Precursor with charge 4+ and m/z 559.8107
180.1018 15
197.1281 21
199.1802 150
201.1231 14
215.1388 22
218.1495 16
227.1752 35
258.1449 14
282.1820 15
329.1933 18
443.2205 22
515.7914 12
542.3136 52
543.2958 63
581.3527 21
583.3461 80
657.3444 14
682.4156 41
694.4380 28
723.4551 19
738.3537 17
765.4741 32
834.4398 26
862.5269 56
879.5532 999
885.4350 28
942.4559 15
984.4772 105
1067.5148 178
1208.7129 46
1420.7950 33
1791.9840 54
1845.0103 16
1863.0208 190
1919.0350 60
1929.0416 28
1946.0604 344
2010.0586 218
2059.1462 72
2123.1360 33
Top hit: IIM[+15.9949]ATNRPDTLDPALLRPGR
Reliability: 0.90
Next best: none close
Monoisotopic mass: 2235.2158 Da
Share of listed intensity explained: 75%
Backbone bonds with an ion: 8 of 19
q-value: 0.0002
Measured neutral mass: 2235.214 Da
Order taken from the database: T5-R7, P8-D9, T10-D12, P13-R17, P18-R20
Peak annotations:
180.1018 15 none
197.1281 21 internal TL-H2O
199.1802 150 a(2)
201.1231 14 none
215.1388 22 internal TL
218.1495 16 none
227.1752 35 b(2)
258.1449 14 none
282.1820 15 internal PAL
329.1933 18 y(3)
443.2205 22 none
515.7914 12 none
542.3136 52 none
543.2958 63 none
581.3527 21 y(5)-NH3
583.3461 80 none
657.3444 14 none
682.4156 41 none
694.4380 28 y(6)-NH3
723.4551 19 none
738.3537 17 none
765.4741 32 y(7)-NH3
834.4398 26 none
862.5269 56 y(8)-NH3
879.5532 999 y(8)
885.4350 28 none
942.4559 15 none
984.4772 105 none
1067.5148 178 none
1208.7129 46 y(11)
1420.7950 33 y(13)
1791.9840 54 y(16)
1845.0103 16 y(17)-H2O
1863.0208 190 y(17)
1919.0350 60 none
1929.0416 28 none
1946.0604 344 y(18)-CH4SO
2010.0586 218 y(18)
2059.1462 72 y(19)-CH4SO
2123.1360 33 y(19)

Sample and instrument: Biological source: Saccharomyces cerevisiae. Recorded for this sample: material: affinity pull-down eluate. The digest was prepared with trypsin. The mass spectrometer used for acquisition was Orbitrap Fusion Lumos. Where isotope peaks gave a fragment's charge, it was converted to its singly charged m/z.